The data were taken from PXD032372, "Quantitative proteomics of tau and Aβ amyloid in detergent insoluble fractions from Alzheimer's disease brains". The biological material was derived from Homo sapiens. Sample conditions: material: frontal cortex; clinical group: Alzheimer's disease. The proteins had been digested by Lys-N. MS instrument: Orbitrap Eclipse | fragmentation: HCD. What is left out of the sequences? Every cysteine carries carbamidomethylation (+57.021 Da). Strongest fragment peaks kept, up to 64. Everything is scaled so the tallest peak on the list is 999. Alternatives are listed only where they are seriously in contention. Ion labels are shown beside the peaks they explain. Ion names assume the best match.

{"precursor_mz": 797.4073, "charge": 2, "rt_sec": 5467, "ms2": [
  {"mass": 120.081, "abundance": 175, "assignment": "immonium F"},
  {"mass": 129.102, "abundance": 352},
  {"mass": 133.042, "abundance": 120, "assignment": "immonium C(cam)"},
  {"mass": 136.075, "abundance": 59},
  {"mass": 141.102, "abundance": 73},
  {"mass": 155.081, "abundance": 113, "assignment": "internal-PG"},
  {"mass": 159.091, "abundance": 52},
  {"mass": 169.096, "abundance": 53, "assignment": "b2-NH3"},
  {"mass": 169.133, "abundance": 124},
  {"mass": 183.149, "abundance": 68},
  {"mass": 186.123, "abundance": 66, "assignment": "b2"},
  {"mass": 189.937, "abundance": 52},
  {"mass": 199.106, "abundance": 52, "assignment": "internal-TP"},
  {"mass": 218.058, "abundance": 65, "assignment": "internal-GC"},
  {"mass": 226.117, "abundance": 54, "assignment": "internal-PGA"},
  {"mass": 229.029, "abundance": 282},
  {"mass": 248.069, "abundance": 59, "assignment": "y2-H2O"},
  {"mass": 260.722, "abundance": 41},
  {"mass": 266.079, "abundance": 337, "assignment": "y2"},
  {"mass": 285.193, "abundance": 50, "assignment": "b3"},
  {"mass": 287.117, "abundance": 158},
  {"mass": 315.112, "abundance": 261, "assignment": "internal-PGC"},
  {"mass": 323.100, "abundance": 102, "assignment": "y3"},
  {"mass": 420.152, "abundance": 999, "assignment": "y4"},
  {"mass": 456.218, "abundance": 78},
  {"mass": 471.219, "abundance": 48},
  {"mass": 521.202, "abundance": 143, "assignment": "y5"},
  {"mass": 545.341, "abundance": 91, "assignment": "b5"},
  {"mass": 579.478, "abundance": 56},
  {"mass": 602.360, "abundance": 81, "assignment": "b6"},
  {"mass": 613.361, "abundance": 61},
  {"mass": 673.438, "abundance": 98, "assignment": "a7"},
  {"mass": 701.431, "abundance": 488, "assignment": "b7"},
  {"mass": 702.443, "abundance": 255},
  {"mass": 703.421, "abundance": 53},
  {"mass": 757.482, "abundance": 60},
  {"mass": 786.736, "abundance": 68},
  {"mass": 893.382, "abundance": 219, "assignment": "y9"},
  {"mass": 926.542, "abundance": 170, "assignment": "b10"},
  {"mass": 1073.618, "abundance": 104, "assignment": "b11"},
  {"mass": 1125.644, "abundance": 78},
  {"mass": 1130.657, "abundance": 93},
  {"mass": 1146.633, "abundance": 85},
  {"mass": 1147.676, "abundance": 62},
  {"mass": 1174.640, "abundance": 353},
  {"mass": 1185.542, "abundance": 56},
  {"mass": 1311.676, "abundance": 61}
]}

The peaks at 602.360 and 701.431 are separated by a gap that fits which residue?
The residue mass of valine (V) is 99.068, which matches the gap of 99.071.

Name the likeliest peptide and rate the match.
KGVLFGVPGAFTPGCS (prob. 0.99)

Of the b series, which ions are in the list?
b2, b3, b5, b6, b7, b10 and b11.

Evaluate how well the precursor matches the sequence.
Calculated m/z: 797.4083; error: -1.3 ppm.

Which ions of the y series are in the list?
y2, y3, y4, y5 and y9.

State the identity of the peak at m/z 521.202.
At m/z 521.202 the ion is y5, which denotes the last 5 residues (TPGCS), charge 1+.